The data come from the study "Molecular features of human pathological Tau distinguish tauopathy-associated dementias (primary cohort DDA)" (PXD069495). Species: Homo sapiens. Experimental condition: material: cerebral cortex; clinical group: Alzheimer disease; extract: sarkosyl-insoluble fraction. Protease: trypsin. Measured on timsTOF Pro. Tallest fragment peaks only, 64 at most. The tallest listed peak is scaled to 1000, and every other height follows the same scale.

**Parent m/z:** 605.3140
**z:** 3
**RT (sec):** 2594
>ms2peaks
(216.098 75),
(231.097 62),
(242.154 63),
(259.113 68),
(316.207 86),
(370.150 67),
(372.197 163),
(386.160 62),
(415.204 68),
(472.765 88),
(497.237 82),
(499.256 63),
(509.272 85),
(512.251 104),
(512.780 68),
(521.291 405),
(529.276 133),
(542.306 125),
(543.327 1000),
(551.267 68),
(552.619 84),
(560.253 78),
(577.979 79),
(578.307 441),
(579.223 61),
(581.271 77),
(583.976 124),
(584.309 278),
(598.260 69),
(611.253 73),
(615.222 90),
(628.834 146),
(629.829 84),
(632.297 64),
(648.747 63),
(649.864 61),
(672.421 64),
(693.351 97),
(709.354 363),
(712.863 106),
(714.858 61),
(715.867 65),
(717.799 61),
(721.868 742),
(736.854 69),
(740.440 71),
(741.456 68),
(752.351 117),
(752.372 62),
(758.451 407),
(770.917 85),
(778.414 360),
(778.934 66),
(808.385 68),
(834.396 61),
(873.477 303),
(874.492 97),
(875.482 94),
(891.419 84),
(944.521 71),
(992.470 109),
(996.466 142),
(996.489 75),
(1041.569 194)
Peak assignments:
mz,ion
543.327,y5
758.451,y7 +SK
873.477,y8 +D
944.521,y9 +A
472.765,y9(2+)
1041.569,y10 +P
521.291,y10(2+)
578.307,y11(2+) +N
628.834,y12(2+) +T
693.351,y13(2+) +E
721.868,y14(2+) +G
778.414,y15(2+) +L
259.113,b2 +[+27.9949]-VM
372.197,b3 +L
740.440,y7-H2O
512.780,y10-NH3(2+)
712.863,y14-H2O(2+)
216.098,int TN
231.097,int ET
499.256,int PADSK
Putative IDs: {"[+27.9949]-VMLGETNPADSKPGTIR": 0.85}
Chemical formula: C76H128N22O27S | Calculated mass: 1812.9040 Da | Cleavages seen: 10 of 16 | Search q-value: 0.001 | Observed mass: 1812.920 Da